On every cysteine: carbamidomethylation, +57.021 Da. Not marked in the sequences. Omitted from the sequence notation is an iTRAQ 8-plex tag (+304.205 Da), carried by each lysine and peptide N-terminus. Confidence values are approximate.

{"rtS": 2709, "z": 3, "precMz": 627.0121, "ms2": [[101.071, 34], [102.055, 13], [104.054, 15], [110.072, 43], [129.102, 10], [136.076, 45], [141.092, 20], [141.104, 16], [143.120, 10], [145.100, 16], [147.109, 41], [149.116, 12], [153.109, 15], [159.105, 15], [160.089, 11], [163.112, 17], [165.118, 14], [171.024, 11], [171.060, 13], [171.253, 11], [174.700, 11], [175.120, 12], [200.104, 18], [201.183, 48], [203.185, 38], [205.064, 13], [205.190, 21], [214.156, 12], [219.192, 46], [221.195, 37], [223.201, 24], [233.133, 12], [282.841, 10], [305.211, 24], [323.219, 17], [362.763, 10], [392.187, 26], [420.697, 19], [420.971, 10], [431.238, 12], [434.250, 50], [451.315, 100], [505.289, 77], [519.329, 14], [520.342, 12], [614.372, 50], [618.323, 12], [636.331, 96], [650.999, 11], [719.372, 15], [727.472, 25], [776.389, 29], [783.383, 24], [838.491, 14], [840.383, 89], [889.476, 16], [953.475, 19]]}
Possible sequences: {"EAMM[+15.9949]GLAQIYK": 0.50, "EAMM[+15.9949]GLAQLYK": 0.50}
These differ only by I and L, which have the same mass.
Fragment assignments under the best match: Imm-Q 101.071; Imm-E 102.055; Imm-M 104.054; Imm-Y 136.076; internal M[+15.9949]G 205.064; cleaved tag 305.211; b1 434.250; y1 451.315; b2 505.289; y2 614.372; b3-H2O 618.323; b3 636.331; y3 727.472; b5-CH4SO 776.389; b4 783.383; y4-NH3 838.491; b5 840.383; b6 953.475

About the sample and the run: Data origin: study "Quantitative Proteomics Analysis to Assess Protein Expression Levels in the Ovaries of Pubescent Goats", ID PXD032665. Sample source (organism): Capra hircus. Sample conditions: strain: Anhui white goat; material: ovary; itraq mix: prepubertal and pubertal ovaries. Digestion protease: trypsin. The peptides were measured on Q Exactive HF.